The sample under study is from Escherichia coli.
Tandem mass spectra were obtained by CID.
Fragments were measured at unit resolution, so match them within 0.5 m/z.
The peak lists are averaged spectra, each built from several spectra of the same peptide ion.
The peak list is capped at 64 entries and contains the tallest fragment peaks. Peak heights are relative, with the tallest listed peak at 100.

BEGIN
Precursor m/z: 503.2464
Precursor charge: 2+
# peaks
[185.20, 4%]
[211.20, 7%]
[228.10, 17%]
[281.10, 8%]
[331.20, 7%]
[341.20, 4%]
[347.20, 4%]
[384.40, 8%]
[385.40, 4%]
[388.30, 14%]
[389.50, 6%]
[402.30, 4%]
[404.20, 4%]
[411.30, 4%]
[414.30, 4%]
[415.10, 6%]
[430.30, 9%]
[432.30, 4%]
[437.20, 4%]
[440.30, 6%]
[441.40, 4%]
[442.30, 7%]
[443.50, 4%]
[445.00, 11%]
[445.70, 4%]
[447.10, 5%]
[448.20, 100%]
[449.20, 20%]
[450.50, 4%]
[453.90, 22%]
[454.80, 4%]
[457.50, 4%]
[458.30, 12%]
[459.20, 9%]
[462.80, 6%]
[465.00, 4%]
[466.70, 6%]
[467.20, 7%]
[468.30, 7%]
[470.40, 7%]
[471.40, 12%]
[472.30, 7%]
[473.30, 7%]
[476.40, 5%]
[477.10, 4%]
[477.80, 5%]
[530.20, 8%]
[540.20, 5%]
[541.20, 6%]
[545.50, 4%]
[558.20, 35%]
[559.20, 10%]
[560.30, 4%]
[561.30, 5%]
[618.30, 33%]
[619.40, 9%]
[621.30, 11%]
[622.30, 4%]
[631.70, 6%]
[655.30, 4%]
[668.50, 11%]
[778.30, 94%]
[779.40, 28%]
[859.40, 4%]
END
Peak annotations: 228.10 (b(2)+) | 281.10 (y(5)++) | 388.30 (b(3)+) | 448.20 (y(4)+) | 449.20 (y(4)+ M+1) | 453.90 (y(8)++) | 530.20 (a(5)+) | 540.20 (b(5)-H2O+) | 541.20 (b(5)-NH3+) | 558.20 (b(5)+) | 559.20 (b(5)+ M+1) | 561.30 (y(5)+) | 618.30 (y(6)+) | 619.40 (y(6)+ M+1) | 655.30 (b(6)+) | 778.30 (y(7)+) | 779.40 (y(7)+ M+1) | 859.40 (b(8)+)
Suggested sequence: VQC[+57.0215]GIPGM[+15.9949]K [99%]
Share of listed intensity explained: 60%
Species: Escherichia coli
Order taken from the database: G7-M8